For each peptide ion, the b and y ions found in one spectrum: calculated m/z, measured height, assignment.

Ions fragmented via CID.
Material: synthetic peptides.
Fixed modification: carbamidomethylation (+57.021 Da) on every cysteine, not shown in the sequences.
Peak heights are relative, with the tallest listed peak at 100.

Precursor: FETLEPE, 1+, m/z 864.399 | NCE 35
277.1183 2 b2
374.1558 2 y3
378.1660 2 b3
491.2500 3 b4
588.2875 3 y5
620.2926 100 b5
717.3301 6 y6

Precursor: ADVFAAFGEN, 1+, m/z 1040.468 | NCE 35
466.1932 10 y4
504.2453 4 b5
537.2303 12 y5
575.2824 16 b6
608.2675 9 y6
722.3508 51 b7
755.3359 8 y7
779.3723 17 b8
854.4043 2 y8
908.4149 100 b9
969.4312 2 y9

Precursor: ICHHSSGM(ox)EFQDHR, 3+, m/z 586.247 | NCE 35
175.1190 4 y1
274.1220 12 b2
274.6235 5 b4^2+
278.1353 2 y4^2+
312.1779 67 y2
351.6695 10 y5^2+
361.6556 1 b6^2+
390.1663 2 b7^2+
411.1809 11 b3
416.1908 3 y6^2+
427.2048 11 y3
463.6840 6 b8^2+
489.7085 8 y7^2+
518.2192 7 y8^2+
528.2053 31 b9^2+
548.2398 40 b4
555.2634 29 y4
561.7353 7 y9^2+
601.7395 14 b10^2+
605.2513 24 y10^2+
635.2719 7 b5
665.7688 17 b11^2+
673.7808 51 y11^2+
702.3318 15 y5
722.3039 3 b6
723.2823 100 b12^2+
742.3102 92 y12^2+
779.3253 3 b7
791.8117 5 b13^2+
822.3255 9 y13^2+
831.3744 9 y6
926.3607 4 b8
1035.4313 5 y8
1055.4033 5 b9
1122.4633 1 y9
1202.4717 2 b10
1209.4954 3 y10

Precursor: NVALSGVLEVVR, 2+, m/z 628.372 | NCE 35
214.1186 26 b2
274.1874 14 y2
285.1557 37 b3
373.2558 22 y3
386.2398 1 y7^2+
398.2398 26 b4
429.7558 2 y8^2+
485.2718 29 b5
486.2979 8 y9^2+
502.2984 46 y4
521.8164 11 y10^2+
542.2933 10 b6
571.3506 8 y11^2+
615.3824 52 y5
641.3617 19 b7
714.4509 17 y6
754.4457 25 b8
771.4723 65 y7
858.5043 100 y8
883.4883 15 b9
971.5884 44 y9
982.5568 19 b10
1042.6255 83 y10
1081.6252 23 b11

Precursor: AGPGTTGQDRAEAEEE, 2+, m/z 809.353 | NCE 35
277.1030 9 y2
384.1878 2 b5
406.1456 6 y3
477.1827 13 y4
485.2354 5 b6
506.7440 2 b11^2+
542.2569 1 b7
567.2389 1 y10^2+
571.2653 5 b12^2+
606.2253 4 y5
606.7838 7 b13^2+
617.7628 2 y11^2+
670.3155 2 b8
671.3051 39 b14^2+
677.2625 9 y6
696.7973 2 y13^2+
735.8264 100 b15^2+
745.3237 4 y14^2+
773.8344 4 y15^2+
785.3424 6 b9
833.3635 14 y7
941.4435 9 b10
948.3905 9 y8
1012.4807 13 b11
1076.4491 4 y9
1133.4706 28 y10
1141.5232 40 b12
1212.5603 30 b13
1234.5182 7 y11
1341.6029 30 b14
1470.6455 1 b15

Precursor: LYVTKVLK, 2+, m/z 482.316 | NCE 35
147.1128 3 y1
260.1969 3 y2
277.1547 31 b2
344.2418 8 y6^2+
359.2653 5 y3
376.2231 4 b3
425.7735 24 y7^2+
487.3603 2 y4
588.4079 32 y5
605.3657 1 b5
687.4763 100 y6
704.4341 3 b6
817.5182 8 b7
850.5397 9 y7

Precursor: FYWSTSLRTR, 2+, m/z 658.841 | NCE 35
276.1666 21 y2
311.1390 38 b2
316.6956 3 y5^2+
367.2194 10 y6^2+
410.7354 14 y7^2+
432.2677 7 y3
497.2183 18 b3
503.7751 100 y8^2+
521.2612 4 b8^2+
545.3518 15 y4
571.7851 10 b9^2+
584.2504 15 b4
585.3067 46 y9^2+
632.3839 31 y5
685.2980 3 b5
733.4315 20 y6
820.4636 44 y7
1006.5428 30 y8
1041.5153 30 b8
1142.5629 31 b9

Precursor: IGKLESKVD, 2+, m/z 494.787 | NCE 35
171.1128 3 b2
233.1132 13 y2
271.1708 1 b5^2+
299.2078 14 b3
314.6869 2 b6^2+
345.6871 3 y6^2+
361.2082 6 y3
378.7343 9 b7^2+
409.7346 46 y7^2+
412.2918 29 b4
428.2686 100 b8^2+
438.2453 57 y8^2+
448.2402 29 y4
541.3344 20 b5
577.2828 32 y5
628.3665 8 b6
690.3668 50 y6
756.4614 34 b7
818.4618 8 y7
855.5298 6 b8
875.4833 5 y8